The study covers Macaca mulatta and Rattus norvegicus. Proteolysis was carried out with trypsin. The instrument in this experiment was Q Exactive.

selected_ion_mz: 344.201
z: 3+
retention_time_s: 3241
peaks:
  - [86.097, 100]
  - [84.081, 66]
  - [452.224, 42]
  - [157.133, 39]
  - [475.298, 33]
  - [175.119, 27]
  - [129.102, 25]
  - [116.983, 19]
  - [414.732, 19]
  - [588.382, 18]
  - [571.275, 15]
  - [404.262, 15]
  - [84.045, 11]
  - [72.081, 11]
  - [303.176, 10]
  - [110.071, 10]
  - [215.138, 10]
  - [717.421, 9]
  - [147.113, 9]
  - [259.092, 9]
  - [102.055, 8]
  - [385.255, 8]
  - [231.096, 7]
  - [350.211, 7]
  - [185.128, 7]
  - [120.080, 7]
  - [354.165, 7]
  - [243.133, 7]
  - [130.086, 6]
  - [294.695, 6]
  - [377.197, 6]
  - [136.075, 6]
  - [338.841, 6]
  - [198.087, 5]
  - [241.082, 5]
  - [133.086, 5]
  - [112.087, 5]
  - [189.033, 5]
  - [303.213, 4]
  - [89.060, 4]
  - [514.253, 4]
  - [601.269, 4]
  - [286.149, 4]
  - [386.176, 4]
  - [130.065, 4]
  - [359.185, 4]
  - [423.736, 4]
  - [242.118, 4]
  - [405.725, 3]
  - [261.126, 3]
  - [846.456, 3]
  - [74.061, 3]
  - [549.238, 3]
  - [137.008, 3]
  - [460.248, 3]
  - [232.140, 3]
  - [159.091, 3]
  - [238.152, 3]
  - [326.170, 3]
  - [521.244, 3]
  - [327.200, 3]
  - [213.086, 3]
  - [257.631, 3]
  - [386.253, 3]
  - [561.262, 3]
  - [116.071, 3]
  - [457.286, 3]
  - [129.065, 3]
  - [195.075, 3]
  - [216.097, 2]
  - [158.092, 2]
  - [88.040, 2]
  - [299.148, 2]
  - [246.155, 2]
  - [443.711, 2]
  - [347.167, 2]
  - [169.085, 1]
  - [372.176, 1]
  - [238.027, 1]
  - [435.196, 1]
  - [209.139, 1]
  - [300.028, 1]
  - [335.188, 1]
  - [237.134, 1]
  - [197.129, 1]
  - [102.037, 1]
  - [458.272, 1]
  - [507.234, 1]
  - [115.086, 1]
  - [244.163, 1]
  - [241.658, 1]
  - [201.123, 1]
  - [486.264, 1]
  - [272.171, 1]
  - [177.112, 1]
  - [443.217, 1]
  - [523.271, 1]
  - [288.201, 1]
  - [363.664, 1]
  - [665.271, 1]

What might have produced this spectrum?
ALEELATKR
Conf.: almost certain

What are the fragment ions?
175.12 = y1 +R | 303.21 = y2 +K | 404.26 = y3 +T | 475.30 = y4 +A | 238.15 = y4²⁺ | 588.38 = y5 +L | 294.70 = y5²⁺ | 717.42 = y6 +E | 423.74 = y7²⁺ +E | 185.13 = b2 +AL | 443.22 = b4 +EE | 158.09 = y1-NH3 | 386.25 = y3-H2O | 457.29 = y4-H2O | 458.27 = y4-NH3 | 350.21 = y6-H2O²⁺ | 414.73 = y7-H2O²⁺ | 157.13 = a2 | 215.14 = int LE-CO | 231.10 = int EE-CO | 241.08 = int EE-H2O | 243.13 = int LE | 259.09 = int EE | 354.17 = int LEE-H2O | 372.18 = int LEE | 74.06 = T immonium | 84.05 = E-H2O immonium | 84.08 = K-NH3 immonium | 86.10 = L/I immonium | 102.06 = E immonium | 112.09 = R-NH3 immonium

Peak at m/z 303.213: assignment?
Ion: y2. m/z: 303.213. Corresponds to the last 2 residues (KR), charge 1+.